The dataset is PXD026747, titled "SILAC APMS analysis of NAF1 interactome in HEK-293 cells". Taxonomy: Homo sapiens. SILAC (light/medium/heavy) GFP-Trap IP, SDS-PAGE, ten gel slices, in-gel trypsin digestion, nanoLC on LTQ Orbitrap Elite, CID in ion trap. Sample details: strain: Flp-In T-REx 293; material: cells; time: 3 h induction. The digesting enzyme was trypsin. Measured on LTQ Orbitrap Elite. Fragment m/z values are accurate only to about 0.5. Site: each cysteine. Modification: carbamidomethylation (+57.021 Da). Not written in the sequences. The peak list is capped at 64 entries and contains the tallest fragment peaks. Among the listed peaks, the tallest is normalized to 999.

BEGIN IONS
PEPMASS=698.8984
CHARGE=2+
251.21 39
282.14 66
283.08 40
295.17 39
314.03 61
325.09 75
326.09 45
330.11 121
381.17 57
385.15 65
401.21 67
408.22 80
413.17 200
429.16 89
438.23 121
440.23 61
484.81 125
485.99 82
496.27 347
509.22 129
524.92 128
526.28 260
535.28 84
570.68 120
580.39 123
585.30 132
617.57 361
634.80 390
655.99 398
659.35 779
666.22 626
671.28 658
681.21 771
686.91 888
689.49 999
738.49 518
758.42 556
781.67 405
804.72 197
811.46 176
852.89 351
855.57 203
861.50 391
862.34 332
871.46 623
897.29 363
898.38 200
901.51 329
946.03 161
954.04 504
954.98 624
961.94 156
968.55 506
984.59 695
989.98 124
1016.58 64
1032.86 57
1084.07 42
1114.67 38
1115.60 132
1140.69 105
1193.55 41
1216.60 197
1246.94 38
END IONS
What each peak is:
y2 +TR(+6.02) 282.14
y3 +V 381.17
y4 +D 496.27
y5 +Y 659.35
y6 +V 758.42
y7 +L 871.46
y8 +I 984.59
y10 +GV 1140.69
y11++ +Q 634.80
b4 314.03
b5 +V 413.17
b6 +I 526.28
b8 +LV 738.49
b9 +Y 901.51
b10 +D 1016.58
b11 +V 1115.60
b12 +T 1216.60
b6-NH3 509.22
a5 385.15
Peptide call: GAQGVILVYDVTR(+6.02)
Reliability: 99%
Modified residues: a heavy SILAC label on R13
Elemental formula: C56[13C]6H103N17O19
Calculated mass: 1395.7817 Da
Precursor error: +0.4 ppm
Protein match: Ras-related protein Rab-18 (RAB18, Q9NP72)
Residues: 80-92
Organism: Homo sapiens